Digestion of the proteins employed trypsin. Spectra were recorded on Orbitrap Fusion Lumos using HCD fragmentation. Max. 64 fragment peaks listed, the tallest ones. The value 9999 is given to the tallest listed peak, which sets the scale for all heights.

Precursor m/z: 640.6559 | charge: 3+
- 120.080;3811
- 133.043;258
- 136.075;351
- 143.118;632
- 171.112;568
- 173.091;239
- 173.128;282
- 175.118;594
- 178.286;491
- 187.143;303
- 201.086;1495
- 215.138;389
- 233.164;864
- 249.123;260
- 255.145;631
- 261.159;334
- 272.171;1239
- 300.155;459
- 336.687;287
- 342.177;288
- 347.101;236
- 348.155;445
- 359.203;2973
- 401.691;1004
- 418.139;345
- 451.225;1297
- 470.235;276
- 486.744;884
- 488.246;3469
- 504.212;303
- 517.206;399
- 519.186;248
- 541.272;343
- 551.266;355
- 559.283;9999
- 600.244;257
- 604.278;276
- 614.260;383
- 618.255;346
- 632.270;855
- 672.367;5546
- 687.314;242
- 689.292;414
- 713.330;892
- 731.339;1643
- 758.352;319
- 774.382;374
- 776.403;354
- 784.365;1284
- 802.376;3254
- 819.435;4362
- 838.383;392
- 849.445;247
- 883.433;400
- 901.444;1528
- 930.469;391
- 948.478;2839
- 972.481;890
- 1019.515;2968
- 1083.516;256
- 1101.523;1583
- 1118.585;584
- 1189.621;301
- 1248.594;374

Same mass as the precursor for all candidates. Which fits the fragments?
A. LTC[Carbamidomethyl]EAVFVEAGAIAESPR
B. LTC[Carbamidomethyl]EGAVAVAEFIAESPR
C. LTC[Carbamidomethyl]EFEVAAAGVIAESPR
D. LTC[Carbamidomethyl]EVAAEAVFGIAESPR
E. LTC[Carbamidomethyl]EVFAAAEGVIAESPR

B, namely LTC[Carbamidomethyl]EGAVAVAEFIAESPR. Ion matches (b and y): 10 for A, 21 for B, 10 for C, 10 for D and 10 for E.

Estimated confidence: firm
Peaks accounted for: 559.283 (y5); 672.367 (y6); 819.435 (y7); 120.080 (imm(F)); 488.246 (y4); 802.376 (b8); 359.203 (y3); 1019.515 (y9); 948.478 (y8); 731.339 (b7); 1101.523 (b11); 901.444 (b9); 201.086 (internal AE); 784.365 (b8-H2O); 272.171 (y2); 713.330 (b7-H2O); 972.481 (b10); 233.164 (internal FI-CO); 632.270 (b6); 143.118 (internal AV-CO); 255.145 (y2-NH3); 175.118 (y1); 1118.585 (y10); 171.112 (internal AV); 300.155 (internal VAE); 348.155 (internal AEF); 883.433 (b9-H2O); 930.469 (y8-H2O); 215.138 (b2); 614.260 (b6-H2O); 1248.594 (b12); 774.382 (a8); 418.139 (internal C[Carbamidomethyl]EGA); 541.272 (y5-H2O); 261.159 (internal FI); 187.143 (a2); 504.212 (b4); 1189.621 (y11); 342.177 (y3-NH3); 336.687 (y6++); 604.278 (a6); 470.235 (y4-H2O); 133.043 (imm(C(cam))); 1083.516 (b11-H2O); 173.091 (internal AE-CO); 347.101 (internal C[Carbamidomethyl]EG)